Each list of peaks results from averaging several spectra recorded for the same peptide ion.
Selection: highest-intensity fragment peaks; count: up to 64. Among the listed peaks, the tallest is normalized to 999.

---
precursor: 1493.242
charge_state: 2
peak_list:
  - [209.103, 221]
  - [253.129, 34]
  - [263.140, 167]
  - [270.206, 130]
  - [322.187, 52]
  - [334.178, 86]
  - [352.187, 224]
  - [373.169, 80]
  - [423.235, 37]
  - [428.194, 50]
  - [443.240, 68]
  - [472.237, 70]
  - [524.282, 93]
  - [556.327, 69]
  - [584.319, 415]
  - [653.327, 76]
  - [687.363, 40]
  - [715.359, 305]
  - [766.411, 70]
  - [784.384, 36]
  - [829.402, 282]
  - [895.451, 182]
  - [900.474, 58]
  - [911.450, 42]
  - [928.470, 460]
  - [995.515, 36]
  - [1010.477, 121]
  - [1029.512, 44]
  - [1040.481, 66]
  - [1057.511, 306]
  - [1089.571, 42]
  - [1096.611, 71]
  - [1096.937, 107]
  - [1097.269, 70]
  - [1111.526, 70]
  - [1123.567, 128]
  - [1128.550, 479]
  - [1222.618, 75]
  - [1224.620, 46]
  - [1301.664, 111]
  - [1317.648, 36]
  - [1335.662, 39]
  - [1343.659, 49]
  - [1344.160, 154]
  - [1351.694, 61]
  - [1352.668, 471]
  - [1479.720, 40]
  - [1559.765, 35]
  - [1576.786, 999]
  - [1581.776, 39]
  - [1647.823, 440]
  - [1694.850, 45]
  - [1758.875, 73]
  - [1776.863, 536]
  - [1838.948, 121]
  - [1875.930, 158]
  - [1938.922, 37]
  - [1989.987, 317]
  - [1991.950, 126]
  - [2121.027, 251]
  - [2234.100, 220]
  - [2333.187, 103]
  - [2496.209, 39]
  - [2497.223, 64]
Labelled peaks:
209.10 → internal AH
263.14 → internal YV
322.19 → y2
423.24 → y3
472.24 → b4-H2O
524.28 → y4
766.41 → y6
895.45 → y7
1010.48 → y8
1123.57 → y9
1222.62 → y10
1343.66 → y23-H2O^2+
1344.16 → y23-NH3^2+
1352.67 → y23^2+
1479.72 → y12
1559.77 → y13-NH3
1576.79 → y13
1647.82 → y14
1758.88 → y15-H2O
1776.86 → y15
1875.93 → y16
1989.99 → y17
2121.03 → y18
2234.10 → y19
2333.19 → b20
2496.21 → y21
2497.22 → y21 iso1
Assignment: H(+15.99)KAHYVLMNVEAPQEVIDELETTFR
Assignment confidence: 55%
Alternatives: HKAH(+15.99)YVLMNVEAPQEVIDELETTFR (confidence 35%); HKAHYVLM(+15.99)NVEAPQEVIDELETTFR (confidence 5%)
From protein: Small ribosomal subunit protein bS6 (rpsF, P02358) | Taxon: Escherichia coli

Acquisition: Taxon: Escherichia coli. MS/MS fragmentation: HCD.